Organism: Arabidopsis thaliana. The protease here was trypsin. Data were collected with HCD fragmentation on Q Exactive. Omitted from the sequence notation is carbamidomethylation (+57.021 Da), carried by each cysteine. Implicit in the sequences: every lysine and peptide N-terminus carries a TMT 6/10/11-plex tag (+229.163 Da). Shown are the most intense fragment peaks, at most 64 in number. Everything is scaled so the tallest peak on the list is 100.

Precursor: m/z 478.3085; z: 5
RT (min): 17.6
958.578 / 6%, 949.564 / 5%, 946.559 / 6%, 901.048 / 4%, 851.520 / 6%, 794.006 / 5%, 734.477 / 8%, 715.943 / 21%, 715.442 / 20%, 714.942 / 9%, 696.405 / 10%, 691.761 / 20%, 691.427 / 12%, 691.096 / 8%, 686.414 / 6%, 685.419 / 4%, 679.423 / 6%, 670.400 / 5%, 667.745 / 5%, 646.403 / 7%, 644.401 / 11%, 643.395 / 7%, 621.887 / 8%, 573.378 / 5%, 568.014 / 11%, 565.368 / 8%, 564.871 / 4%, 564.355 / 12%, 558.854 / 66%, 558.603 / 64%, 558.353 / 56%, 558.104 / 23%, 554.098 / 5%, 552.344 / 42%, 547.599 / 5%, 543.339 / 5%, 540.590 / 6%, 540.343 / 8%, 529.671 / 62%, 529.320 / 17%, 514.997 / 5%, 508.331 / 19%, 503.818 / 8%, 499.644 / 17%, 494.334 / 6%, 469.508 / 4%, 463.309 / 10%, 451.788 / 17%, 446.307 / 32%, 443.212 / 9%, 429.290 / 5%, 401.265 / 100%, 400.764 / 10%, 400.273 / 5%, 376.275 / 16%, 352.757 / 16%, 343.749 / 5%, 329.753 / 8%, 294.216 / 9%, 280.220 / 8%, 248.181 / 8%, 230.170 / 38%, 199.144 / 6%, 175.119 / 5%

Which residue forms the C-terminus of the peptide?
K, lysine.

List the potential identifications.
KVN[Deamidated]TLIRPDGTKK
Probability: 99%

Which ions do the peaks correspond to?
230.170 intact tag; 294.216 b1++; 343.749 b2++; 376.275 y1+; 401.265 b3++; 446.307 y4++; 451.788 b4++; 499.644 b9+++; 503.818 y5++; 508.331 b5++; 529.671 y10+++; 543.339 y6-H2O++; 552.344 y6++; 564.871 b6++; 568.014 y11+++; 621.887 y7-NH3++; 734.477 y9-H2O++; 794.006 y10++; 851.520 y11++; 901.048 y12++

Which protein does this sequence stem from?
Large ribosomal subunit protein uL23z (RPL23AA, Q8LD46), residues 121 to 133; it is shared, with other genes numbering 4.

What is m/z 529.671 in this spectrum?
The m/z 529.671 peak is y10+++, meaning the last 10 residues (TLIRPDGTKK), charge 3+.